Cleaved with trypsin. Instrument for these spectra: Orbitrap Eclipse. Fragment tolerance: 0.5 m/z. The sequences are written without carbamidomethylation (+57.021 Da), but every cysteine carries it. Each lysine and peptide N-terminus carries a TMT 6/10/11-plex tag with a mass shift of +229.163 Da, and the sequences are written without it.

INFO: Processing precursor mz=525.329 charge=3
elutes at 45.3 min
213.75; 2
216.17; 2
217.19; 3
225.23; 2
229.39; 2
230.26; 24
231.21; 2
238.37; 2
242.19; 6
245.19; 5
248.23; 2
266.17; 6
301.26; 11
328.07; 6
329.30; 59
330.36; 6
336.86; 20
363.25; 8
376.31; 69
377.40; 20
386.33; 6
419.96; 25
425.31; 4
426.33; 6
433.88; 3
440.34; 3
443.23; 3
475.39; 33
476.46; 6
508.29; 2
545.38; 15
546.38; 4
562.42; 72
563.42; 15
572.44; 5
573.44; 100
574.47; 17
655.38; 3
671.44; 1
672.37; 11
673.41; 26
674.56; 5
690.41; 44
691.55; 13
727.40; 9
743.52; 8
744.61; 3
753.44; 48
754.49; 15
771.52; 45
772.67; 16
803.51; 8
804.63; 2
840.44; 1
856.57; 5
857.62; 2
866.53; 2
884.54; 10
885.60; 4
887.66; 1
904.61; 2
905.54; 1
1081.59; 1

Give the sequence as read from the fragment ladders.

The precursor sits at m/z 525.329 with charge 3+, so the neutral mass is 1572.965 Da.

Stepping through the y ions from the C-terminus, beginning from water plus a proton (19.018):
y1 376.31: +357.29 = K(+229.16)
y2 475.39: +99.08 = V
y3 562.42: +87.03 = S
y4 690.41: +127.99 = Q
y5 803.51: +113.10 = L/I
y6 904.61: +101.10 = T
What remains between the final y ion and the whole peptide (MH+)? 669.36 = an unresolved gap

b ions in order from the N-terminus, measured from a proton (1.007):
b1 329.30: +328.29 = V with the terminal +229.16
b2 426.33: +97.03 = P
b3 573.44: +147.11 = F
b5 771.52: +198.08 = a mass that would fit P + T, or V + V
b6 884.54: +113.02 = L/I

Given the precursor mass, the b ion at 573.44 and the y ion at 904.61 break bonds that are 96.93 apart: P

Answer: the peptide is VPFPTIQSVK, with calculated mass 1572.965 Da. Telling L from I takes more than these masses.

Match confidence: confident
Assignments: 376.31 y(1) +K | 475.39 y(2) +V | 238.37 y(2)²⁺ | 562.42 y(3) +S | 690.41 y(4) +Q | 803.51 y(5) +I | 904.61 y(6) +T | 329.30 b(1) +V | 426.33 b(2) +P | 573.44 b(3) +F | 771.52 b(5) +PT | 386.33 b(5)²⁺ | 884.54 b(6) +I | 672.37 y(4)-H2O | 673.41 y(4)-NH3 | 866.53 b(6)-H2O | 433.88 b(6)-H2O²⁺ | 301.26 a(1) | 545.38 a(3) or y(3)-NH3 | 377.40 y(1) M+1 | 476.46 y(2) M+1 | 563.42 y(3) M+1 | 574.47 b(3) M+1 | 674.56 y(4)-NH3 M+1 | 691.55 y(4) M+1 | 772.67 b(5) M+1 | 804.63 y(5) M+1 | 885.60 b(6) M+1 | 905.54 y(6) M+1